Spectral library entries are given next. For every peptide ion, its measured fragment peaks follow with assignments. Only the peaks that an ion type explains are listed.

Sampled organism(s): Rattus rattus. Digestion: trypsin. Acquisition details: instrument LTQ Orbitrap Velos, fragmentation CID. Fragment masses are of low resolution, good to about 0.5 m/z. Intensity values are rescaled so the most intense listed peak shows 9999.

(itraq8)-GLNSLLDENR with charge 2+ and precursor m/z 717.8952
Masse 272.18, Int. 1833 [y2-NH3]
Masse 289.24, Int. 5689 [y2]
Masse 362.29, Int. 3413 [b1]
Masse 400.26, Int. 1847 [y3-H2O]
Masse 418.26, Int. 9999 [y3]
Masse 419.34, Int. 1509 [y3 M+1]
Masse 447.36, Int. 1876 [a2]
Masse 475.35, Int. 2313 [b2]
Masse 533.22, Int. 1672 [y4]
Masse 589.37, Int. 3432 [b3]
Masse 590.34, Int. 836 [b3 M+1]
Masse 629.41, Int. 779 [y5-NH3]
Masse 646.34, Int. 2524 [y5]
Masse 658.46, Int. 797 [b4-H2O]
Masse 676.45, Int. 2228 [b4]
Masse 759.49, Int. 1791 [y6]
Masse 771.59, Int. 1480 [b5-H2O]
Masse 789.59, Int. 2537 [b5]
Masse 790.58, Int. 987 [b5 M+1]
Masse 828.54, Int. 852 [y7-H2O]
Masse 846.54, Int. 3163 [y7]
Masse 847.53, Int. 1183 [y7 M+1]
Masse 902.68, Int. 3035 [b6]
Masse 903.63, Int. 860 [b6 M+1]
Masse 960.54, Int. 5553 [y8]
Masse 961.51, Int. 1997 [y8 M+1]
Masse 1000.58, Int. 940 [b7-NH3]
Masse 1017.64, Int. 9270 [b7]
Masse 1018.63, Int. 4100 [b7 M+1]
Masse 1073.60, Int. 2258 [y9]
Masse 1074.60, Int. 1016 [y9 M+1]
Masse 1146.68, Int. 3476 [b8]
Masse 1147.65, Int. 1864 [b8 M+1]
Masse 1260.68, Int. 1126 [b9]
Estimated confidence: 99%

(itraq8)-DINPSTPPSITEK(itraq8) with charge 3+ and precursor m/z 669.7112
Masse 420.35, Int. 333 [b1]
Masse 451.39, Int. 914 [y1]
Masse 452.41, Int. 177 [y1 M+1]
Masse 457.91, Int. 662 [b6-H2O^2]
Masse 529.51, Int. 501 [y7-H2O^2]
Masse 533.34, Int. 261 [b2]
Masse 538.47, Int. 9999 [y7^2]
Masse 589.06, Int. 629 [y8^2]
Masse 647.43, Int. 445 [b3]
Masse 681.48, Int. 1378 [y3]
Masse 682.49, Int. 233 [y3 M+1]
Masse 714.63, Int. 238 [b11^2]
Masse 831.56, Int. 357 [b5]
Masse 832.69, Int. 130 [b5 M+1]
Masse 914.61, Int. 724 [b6-H2O]
Masse 915.60, Int. 262 [b6-H2O M+1]
Masse 932.58, Int. 4521 [b6]
Masse 933.57, Int. 1514 [b6 M+1]
Masse 978.67, Int. 593 [y6]
Masse 979.66, Int. 193 [y6 M+1]
Masse 1075.66, Int. 640 [y7]
Masse 1076.64, Int. 357 [y7 M+1]
Estimated confidence: 99%

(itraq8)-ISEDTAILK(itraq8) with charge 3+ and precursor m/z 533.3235
Masse 282.89, Int. 812 [y2^2]
Masse 339.47, Int. 559 [y3^2]
Masse 418.46, Int. 723 [b1]
Masse 419.41, Int. 163 [b1 M+1]
Masse 451.45, Int. 9999 [y1]
Masse 461.45, Int. 2445 [b6^2]
Masse 564.48, Int. 6913 [y2]
Masse 565.47, Int. 1306 [y2 M+1]
Masse 574.53, Int. 3830 [b8^2]
Masse 677.61, Int. 1282 [y3]
Masse 678.62, Int. 313 [y3 M+1]
Masse 748.61, Int. 145 [y4]
Masse 832.53, Int. 268 [b5-H2O]
Masse 850.58, Int. 319 [b5]
Masse 851.59, Int. 101 [b5 M+1]
Masse 903.60, Int. 218 [b6-H2O]
Masse 921.61, Int. 5053 [b6]
Masse 922.60, Int. 1378 [b6 M+1]
Masse 1034.65, Int. 2135 [b7]
Masse 1035.67, Int. 880 [b7 M+1]
Estimated confidence: 99%

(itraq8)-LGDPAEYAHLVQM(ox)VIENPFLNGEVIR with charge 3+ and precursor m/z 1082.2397
Masse 418.44, Int. 784 [b1]
Masse 573.33, Int. 698 [y5]
Masse 590.45, Int. 4189 [b3]
Masse 591.38, Int. 926 [b3 M+1]
Masse 629.97, Int. 1247 [b9^2]
Masse 686.45, Int. 1423 [b10^2]
Masse 736.29, Int. 1573 [b11^2]
Masse 782.54, Int. 684 [y7-H2O]
Masse 800.01, Int. 839 [b12^2]
Masse 800.63, Int. 1617 [y7]
Masse 873.70, Int. 2187 [b13^2]
Masse 887.53, Int. 1126 [b6]
Masse 923.21, Int. 1994 [b14^2]
Masse 1044.68, Int. 9999 [y9]
Masse 1045.80, Int. 2851 [y9 M+1]
Masse 1101.55, Int. 1857 [b17^2]
Masse 1121.75, Int. 1767 [b8]
Masse 1122.80, Int. 1134 [b8 M+1]
Masse 1158.61, Int. 3886 [y10]
Masse 1159.67, Int. 3296 [y10 M+1]
Masse 1258.70, Int. 622 [b9]
Masse 1280.13, Int. 1009 [y22^2 or b20^2]
Masse 1287.72, Int. 2859 [y11]
Masse 1371.84, Int. 917 [b10]
Masse 1400.80, Int. 1786 [y12]
Masse 1401.73, Int. 1889 [y12 M+1]
Masse 1414.55, Int. 631 [y25^2]
Masse 1479.56, Int. 1262 [b24^2]
Masse 1499.84, Int. 828 [y13]
Masse 1536.21, Int. 1332 [b25^2]
Masse 1774.96, Int. 873 [y15]
Masse 1776.12, Int. 852 [y15 M+1]
Estimated confidence: 99%

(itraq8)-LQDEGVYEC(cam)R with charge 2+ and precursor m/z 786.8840
Masse 335.34, Int. 5239 [y2]
Masse 390.36, Int. 1208 [a1]
Masse 418.38, Int. 3479 [b1]
Masse 546.32, Int. 1354 [b2]
Masse 627.49, Int. 1163 [y4]
Masse 661.53, Int. 9999 [b3]
Masse 662.50, Int. 3198 [b3 M+1]
Masse 726.57, Int. 1753 [y5]
Masse 847.40, Int. 1175 [b5]
Masse 894.58, Int. 1481 [y7-H2O]
Masse 912.52, Int. 9281 [y7]
Masse 913.57, Int. 4655 [y7 M+1]
Masse 1027.66, Int. 2556 [y8]
Masse 1109.74, Int. 1528 [b7]
Masse 1138.60, Int. 1423 [y9-NH3]
Masse 1155.68, Int. 3935 [y9]
Masse 1156.73, Int. 2090 [y9 M+1]
Masse 1238.66, Int. 1792 [b8]
Estimated confidence: 99%